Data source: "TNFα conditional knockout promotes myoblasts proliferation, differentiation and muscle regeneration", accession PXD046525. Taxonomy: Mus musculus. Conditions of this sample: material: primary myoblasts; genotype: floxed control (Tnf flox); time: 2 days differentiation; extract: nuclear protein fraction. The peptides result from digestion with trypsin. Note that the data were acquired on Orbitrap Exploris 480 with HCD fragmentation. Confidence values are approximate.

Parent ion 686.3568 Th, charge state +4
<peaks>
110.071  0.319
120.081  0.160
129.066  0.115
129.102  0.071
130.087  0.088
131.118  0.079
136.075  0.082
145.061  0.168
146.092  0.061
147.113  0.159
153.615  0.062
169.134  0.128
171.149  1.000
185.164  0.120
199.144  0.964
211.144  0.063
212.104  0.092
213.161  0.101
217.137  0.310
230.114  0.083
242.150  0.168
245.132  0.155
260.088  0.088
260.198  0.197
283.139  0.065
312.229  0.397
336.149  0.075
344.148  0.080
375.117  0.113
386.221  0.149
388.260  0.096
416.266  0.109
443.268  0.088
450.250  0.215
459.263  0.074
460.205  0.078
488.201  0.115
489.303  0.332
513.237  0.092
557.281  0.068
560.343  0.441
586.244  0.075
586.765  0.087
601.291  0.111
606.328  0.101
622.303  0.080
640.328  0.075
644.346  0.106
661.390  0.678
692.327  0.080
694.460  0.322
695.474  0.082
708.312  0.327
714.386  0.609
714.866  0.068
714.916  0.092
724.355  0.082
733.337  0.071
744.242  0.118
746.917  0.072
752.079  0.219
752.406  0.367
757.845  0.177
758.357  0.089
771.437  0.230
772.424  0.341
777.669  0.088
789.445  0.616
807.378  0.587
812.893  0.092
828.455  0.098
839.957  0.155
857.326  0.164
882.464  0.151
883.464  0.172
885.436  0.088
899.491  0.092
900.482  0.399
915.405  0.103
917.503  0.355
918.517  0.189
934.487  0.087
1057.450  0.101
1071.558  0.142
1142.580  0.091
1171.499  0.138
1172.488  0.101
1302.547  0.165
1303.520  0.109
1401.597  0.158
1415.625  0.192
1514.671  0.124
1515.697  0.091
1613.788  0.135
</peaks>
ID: VVIMNSILEHMC(+57.02)ADVLQQTATQIK (high)
Mods: carbamidomethylation on C12
Chemical formula: C117H200N32O37S3
Monoisotopic mass: 2741.3914 Da
Share of listed intensity explained: 53%
Bonds covered: 13 of 23
Protein match: Mediator of RNA polymerase II transcription subunit 24 (Med24, Q99K74)
Neutral mass: 2741.398 Da
Stretches of unproven order: N5-S6, I7-D14, V15-L16
Explained peaks: 171.149 is a2; 199.144 is b2; 661.390 is y6; 789.445 is y7; 807.378 is b14++; 560.343 is y5; 900.482 is y8-NH3; 312.229 is b3; 917.503 is y8; 772.424 is y7-NH3; 489.303 is y4; 110.071 is imm. H; 217.137 is internal IM-CO; 771.437 is y7-H2O; 450.250 is y8-H2O++; 260.198 is y2; 242.150 is internal LQ; 147.113 is y1; 245.132 is internal IM; 386.221 is y7-H2O++; 185.164 is internal VI-CO; 644.346 is b6; 213.161 is internal VI; 388.260 is y3; 212.104 is internal QT-H2O; 899.491 is y8-H2O; 443.268 is b4; 130.087 is y1-NH3; 230.114 is internal QT; 459.263 is y8++; 129.102 is y1-H2O